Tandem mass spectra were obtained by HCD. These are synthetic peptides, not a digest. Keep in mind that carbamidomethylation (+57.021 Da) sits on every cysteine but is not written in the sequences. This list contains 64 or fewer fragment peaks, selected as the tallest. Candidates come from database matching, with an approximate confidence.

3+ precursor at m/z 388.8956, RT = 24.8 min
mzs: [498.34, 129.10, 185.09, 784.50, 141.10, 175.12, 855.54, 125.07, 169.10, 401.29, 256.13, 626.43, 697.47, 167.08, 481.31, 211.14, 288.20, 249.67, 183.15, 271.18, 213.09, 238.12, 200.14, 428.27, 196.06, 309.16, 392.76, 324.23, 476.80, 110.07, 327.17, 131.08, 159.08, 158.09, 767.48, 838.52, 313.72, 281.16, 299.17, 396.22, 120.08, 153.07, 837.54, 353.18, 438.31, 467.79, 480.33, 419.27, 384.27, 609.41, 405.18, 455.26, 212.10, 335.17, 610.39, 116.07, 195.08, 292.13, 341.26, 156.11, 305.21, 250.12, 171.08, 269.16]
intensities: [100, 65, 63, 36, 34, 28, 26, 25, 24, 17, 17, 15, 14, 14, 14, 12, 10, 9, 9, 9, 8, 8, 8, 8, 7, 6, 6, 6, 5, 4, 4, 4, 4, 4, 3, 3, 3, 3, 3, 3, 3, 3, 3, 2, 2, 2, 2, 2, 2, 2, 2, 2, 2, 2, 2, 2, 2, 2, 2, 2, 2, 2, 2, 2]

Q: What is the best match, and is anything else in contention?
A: DPPASAKPLLR
ID confidence: secure
Other possibilities: n/a

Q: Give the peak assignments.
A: 498.34 [y4], 185.09 [a2], 784.50 [y7], 141.10 [internal PA-CO], 175.12 [y1], 855.54 [y8], 169.10 [internal PA], 401.29 [y3], 256.13 [internal PAS], 626.43 [y5], 697.47 [y6], 481.31 [y4-NH3], 211.14 [internal PL], 288.20 [y2], 249.67 [y4^2+], 183.15 [internal PL-CO], 271.18 [y2-NH3], 213.09 [b2], 238.12 [internal PAS-H2O], 200.14 [internal AK], 428.27 [y8^2+], 392.76 [y7^2+], 324.23 [internal PLL], 476.80 [y9^2+], 327.17 [internal PASA], 131.08 [internal AS-CO], 159.08 [internal AS], 158.09 [y1-NH3], 767.48 [y7-NH3], 838.52 [y8-NH3], 313.72 [y5^2+], 353.18 [internal PPAS], 467.79 [y9-H2O^2+], 480.33 [y4-H2O], 419.27 [y8-H2O^2+], 609.41 [y5-NH3], 455.26 [internal PASAK], 195.08 [b2-H2O], 292.13 [b3-H2O], 305.21 [y5-NH3^2+]

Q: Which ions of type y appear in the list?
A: y1, y2, y3, y4, y5, y6, y7, y8 and y9.

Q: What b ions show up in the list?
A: b2.

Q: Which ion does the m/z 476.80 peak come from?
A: That peak, m/z 476.80, is y9^2+: the last 9 residues (PASAKPLLR), charge 2+.

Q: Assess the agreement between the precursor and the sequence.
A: From the calculated m/z, 388.8960, an error of -1.1 ppm follows.